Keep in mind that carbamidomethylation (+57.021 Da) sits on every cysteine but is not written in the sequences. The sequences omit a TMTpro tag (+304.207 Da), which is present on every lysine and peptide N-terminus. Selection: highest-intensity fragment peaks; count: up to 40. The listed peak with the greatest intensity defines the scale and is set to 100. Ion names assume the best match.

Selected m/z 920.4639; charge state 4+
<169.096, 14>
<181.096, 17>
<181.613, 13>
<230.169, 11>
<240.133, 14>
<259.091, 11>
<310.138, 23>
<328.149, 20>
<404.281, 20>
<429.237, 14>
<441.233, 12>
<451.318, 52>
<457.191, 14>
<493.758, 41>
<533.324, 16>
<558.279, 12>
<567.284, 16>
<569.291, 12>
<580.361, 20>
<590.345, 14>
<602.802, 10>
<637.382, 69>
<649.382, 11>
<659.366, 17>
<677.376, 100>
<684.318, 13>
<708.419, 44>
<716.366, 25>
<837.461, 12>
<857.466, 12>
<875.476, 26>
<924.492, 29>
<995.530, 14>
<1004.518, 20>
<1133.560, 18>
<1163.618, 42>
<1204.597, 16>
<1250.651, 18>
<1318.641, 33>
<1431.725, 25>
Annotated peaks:
ion	m/z
y1 +K	451.318
y2 +E	580.361
y3 +G	637.382
y4 +A	708.419
y5 +E	837.461
y6 +S	924.492
y7 +A	995.530
y9 +PA	1163.618
y10 +S	1250.651
b1 +V	404.281
b2 +E	533.324
b3 +G	590.345
b4 +S	677.376
b6 +PT	875.476
b7 +E	1004.518
b8 +E	1133.560
b9 +A	1204.597
b10 +N	1318.641
b11 +L	1431.725
b4-18	659.366
b6-18	857.466
a4	649.382
int(PA)	169.096
int(PAA)	240.133
int(EE)	259.091
int(PTE-18)	310.138
int(PTE)	328.149
int(LPTE)	441.233
int(PTEE)	457.191
int(PTELQ)	569.291
int(PTELQD)	684.318
Best candidate: VEGSPTEEANLPTELQDNSLSPAASEAGEK (near certain, 99%)
Theoretical neutral mass: 3677.8405 Da; Precursor error: -3.8 ppm; Protein match: Lipopolysaccharide-responsive and beige-like anchor protein (LRBA, P50851); Position in protein: 1115-1144; Species: Homo sapiens

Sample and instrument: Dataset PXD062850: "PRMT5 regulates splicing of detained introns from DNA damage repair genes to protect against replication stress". The sample originates from Homo sapiens. Sample details: material: Merkel cell carcinoma cells. Proteins were subjected to digestion with trypsin. Spectra were recorded on Orbitrap Eclipse using HCD fragmentation.